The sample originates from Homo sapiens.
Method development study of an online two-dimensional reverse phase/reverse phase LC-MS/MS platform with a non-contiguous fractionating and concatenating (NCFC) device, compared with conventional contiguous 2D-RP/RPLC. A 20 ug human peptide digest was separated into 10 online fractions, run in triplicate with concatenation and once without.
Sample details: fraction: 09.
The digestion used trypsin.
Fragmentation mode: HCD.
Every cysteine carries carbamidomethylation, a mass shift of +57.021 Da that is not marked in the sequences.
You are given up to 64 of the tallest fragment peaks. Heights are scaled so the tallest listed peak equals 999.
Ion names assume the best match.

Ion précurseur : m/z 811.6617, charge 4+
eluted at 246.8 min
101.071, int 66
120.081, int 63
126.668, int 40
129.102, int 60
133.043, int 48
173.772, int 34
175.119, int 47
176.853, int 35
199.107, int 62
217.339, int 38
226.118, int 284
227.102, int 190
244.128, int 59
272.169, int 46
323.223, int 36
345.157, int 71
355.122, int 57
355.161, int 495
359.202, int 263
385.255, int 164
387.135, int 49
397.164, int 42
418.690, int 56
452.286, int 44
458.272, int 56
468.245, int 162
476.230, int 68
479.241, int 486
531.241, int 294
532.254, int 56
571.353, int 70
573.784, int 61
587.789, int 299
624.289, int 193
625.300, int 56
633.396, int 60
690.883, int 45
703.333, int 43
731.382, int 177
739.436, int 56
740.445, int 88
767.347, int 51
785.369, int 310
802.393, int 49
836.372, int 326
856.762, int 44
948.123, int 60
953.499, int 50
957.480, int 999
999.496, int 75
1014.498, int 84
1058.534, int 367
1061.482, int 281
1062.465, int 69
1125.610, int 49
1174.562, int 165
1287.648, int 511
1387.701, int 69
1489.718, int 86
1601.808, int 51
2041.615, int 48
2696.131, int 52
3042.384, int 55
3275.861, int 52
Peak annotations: 175.12 = y1 +R; 272.17 = y2 +P; 359.20 = y3 +S; 458.27 = y4 +V; 571.35 = y5 +L; 731.38 = y6 +C; 957.48 = y8 +PE; 479.24 = y8 2+; 1058.53 = y9 +T; 1387.70 = y12 +TDI; 1601.81 = y14 +IT; 397.16 = b3 +MQH; 624.29 = b5 +LN; 836.37 = b7 +PD; 418.69 = b7 2+; 1061.48 = b9 +PQ; 531.24 = b9 2+; 1174.56 = b10 +L; 587.79 = b10 2+; 1287.65 = b11 +I; 703.33 = b6-H2O; 199.11 = internal-TP; 226.12 = internal-PQ; 227.10 = internal-PE; 355.16 = internal-PEQ; 387.14 = internal-PEC; 452.29 = internal-PQLI; 468.25 = internal-IPEQ; 101.07 = imm Q; 133.04 = imm C(cam)
Call: MQHLNPDPQLIPEQITTDITPECLVSPR at M+1 (confidence 90%)
Elemental formula: C140H228N38O46S2
Matched intensity: 73%
Organism: Homo sapiens
Neutral mass: 3242.618 Da (M+1 peak)
Order not fixed by the main ion series: M1-H3, L4-N5, P6-D7, P8-Q9, P12-Q14, I15-T16, T17-I19, P21-E22